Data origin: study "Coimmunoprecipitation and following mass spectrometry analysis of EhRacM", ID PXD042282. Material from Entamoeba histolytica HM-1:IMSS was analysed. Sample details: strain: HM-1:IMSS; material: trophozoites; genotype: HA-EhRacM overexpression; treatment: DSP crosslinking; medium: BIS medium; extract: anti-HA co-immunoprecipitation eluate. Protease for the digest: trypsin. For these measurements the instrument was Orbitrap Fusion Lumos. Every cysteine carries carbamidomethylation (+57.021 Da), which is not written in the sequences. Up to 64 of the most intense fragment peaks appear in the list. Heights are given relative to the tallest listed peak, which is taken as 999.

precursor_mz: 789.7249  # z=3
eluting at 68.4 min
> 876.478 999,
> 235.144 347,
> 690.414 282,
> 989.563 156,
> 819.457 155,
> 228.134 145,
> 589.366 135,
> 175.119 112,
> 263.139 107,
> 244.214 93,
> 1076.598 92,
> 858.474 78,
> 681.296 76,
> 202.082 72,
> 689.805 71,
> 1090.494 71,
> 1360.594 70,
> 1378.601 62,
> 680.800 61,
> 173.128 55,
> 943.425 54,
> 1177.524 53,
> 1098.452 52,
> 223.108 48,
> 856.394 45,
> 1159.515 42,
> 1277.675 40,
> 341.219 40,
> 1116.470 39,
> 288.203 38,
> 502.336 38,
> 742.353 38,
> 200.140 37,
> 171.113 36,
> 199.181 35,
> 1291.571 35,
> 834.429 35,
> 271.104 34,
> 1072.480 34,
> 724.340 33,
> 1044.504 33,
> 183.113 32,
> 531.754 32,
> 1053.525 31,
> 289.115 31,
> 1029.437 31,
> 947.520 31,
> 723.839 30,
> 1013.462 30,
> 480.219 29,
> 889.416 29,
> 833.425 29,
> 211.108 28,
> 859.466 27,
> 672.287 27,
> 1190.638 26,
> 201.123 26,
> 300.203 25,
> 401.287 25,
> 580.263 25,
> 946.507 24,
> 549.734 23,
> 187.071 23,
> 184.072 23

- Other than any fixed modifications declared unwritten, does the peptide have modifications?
  No, none to report.

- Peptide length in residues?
  Its length is 21 residues.

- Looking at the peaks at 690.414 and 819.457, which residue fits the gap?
  Gap of 129.043 observed, consistent with residue mass 129.043 for glutamate (E).

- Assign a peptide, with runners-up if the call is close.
  YVNDLHNSFSNSLGETSTLLR
Conf.: 0.99

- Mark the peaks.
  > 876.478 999 y8,
> 235.144 347 a2,
> 690.414 282 y6,
> 989.563 156 y9,
> 819.457 155 y7,
> 228.134 145 ?,
> 589.366 135 y5,
> 175.119 112 y1,
> 263.139 107 b2,
> 244.214 93 ?,
> 1076.598 92 y10,
> 858.474 78 y8-H2O,
> 681.296 76 b12-NH3++,
> 202.082 72 internal-NS,
> 689.805 71 b12++,
> 1090.494 71 b9,
> 1360.594 70 b12-H2O,
> 1378.601 62 b12,
> 680.800 61 b12-H2O++,
> 173.128 55 internal-SL-CO,
> 943.425 54 b8,
> 1177.524 53 b10,
> 1098.452 52 ?,
> 223.108 48 ?,
> 856.394 45 b7,
> 1159.515 42 b10-H2O,
> 1277.675 40 y12,
> 341.219 40 ?,
> 1116.470 39 ?,
> 288.203 38 y2,
> 502.336 38 y4,
> 742.353 38 b6,
> 200.140 37 ?,
> 171.113 36 internal-LG,
> 199.181 35 ?,
> 1291.571 35 b11,
> 834.429 35 ?,
> 271.104 34 internal-SNS-H2O,
> 1072.480 34 b9-H2O,
> 724.340 33 b6-H2O,
> 1044.504 33 y19-NH3++,
> 183.113 32 internal-SL-H2O,
> 531.754 32 ?,
> 1053.525 31 ?,
> 289.115 31 internal-SNS,
> 1029.437 31 ?,
> 947.520 31 ?,
> 723.839 30 ?,
> 1013.462 30 ?,
> 480.219 29 internal-NDLH,
> 889.416 29 ?,
> 833.425 29 ?,
> 211.108 28 ?,
> 859.466 27 ?,
> 672.287 27 ?,
> 1190.638 26 y11,
> 201.123 26 internal-SL,
> 300.203 25 ?,
> 401.287 25 y3,
> 580.263 25 b10-H2O++,
> 946.507 24 ?,
> 549.734 23 ?,
> 187.071 23 internal-GE,
> 184.072 23 internal-NS-H2O

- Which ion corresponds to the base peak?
  The peak at m/z 876.478 belongs to y8, i.e. the last 8 residues (GETSTLLR), charge 1+.

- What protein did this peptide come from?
  Uncharacterized protein (EHI_035430, C4LXX4), residues 483 to 503.

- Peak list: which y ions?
  y1, y2, y3, y4, y5, y6, y7, y8, y9, y10, y11 and y12.

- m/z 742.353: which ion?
  m/z 742.353 is assigned as b6, that is, the first 6 residues (YVNDLH), charge 1+.